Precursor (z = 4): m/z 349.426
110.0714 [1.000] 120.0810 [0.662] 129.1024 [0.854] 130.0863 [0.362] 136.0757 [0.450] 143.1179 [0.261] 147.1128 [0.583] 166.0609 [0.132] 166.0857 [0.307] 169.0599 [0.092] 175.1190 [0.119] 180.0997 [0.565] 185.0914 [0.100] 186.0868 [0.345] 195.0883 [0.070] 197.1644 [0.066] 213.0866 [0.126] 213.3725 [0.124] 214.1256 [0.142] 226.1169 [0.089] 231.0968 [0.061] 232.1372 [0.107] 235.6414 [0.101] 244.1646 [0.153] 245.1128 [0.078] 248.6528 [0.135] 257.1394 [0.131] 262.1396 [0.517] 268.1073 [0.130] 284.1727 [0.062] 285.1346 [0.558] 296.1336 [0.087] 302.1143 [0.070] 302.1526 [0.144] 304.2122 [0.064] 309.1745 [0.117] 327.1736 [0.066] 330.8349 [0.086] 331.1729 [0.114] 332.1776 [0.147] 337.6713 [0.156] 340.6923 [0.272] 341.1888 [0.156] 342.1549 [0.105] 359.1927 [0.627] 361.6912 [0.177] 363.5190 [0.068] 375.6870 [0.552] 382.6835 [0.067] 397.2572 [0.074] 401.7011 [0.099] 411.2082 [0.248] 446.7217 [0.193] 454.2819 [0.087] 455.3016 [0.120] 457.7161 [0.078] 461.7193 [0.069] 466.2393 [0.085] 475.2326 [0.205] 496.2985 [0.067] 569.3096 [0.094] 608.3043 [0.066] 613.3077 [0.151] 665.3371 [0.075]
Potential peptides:
1) FHGISAHAAGSPDK (prob. 99%)
Calculated mass: 1393.6739 Da | Bonds covered: 10 of 13 | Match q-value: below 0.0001 | Neutral mass: 1393.675 Da | Residues whose order the peaks leave open: F1-H2, I4-A6
Ions assigned: {"y1": 147.1128, "y2": 262.1396, "y3": 359.1927, "y3++": 180.0997, "b2": 285.1346, "b3": 342.1549, "b6": 613.3077, "b7++": 375.6870, "b8++": 411.2082, "b9++": 446.7217, "b10++": 475.2326, "y1-H2O": 129.1024, "y1-NH3": 130.0863, "y2-NH3": 245.1128, "y8-H2O++": 382.6835, "y10-H2O++": 461.7193, "a2": 257.1394, "internal SP": 185.0914, "internal HG": 195.0883, "internal PD": 213.0866, "internal SAH": 296.1336, "Imm-H": 110.0714, "Imm-F": 120.0810}

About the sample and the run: Material from Maribacter sp. MAR_2009_72 was analysed. Digested with trypsin. Instrument used: Q Exactive HF. Fragmentation used: HCD.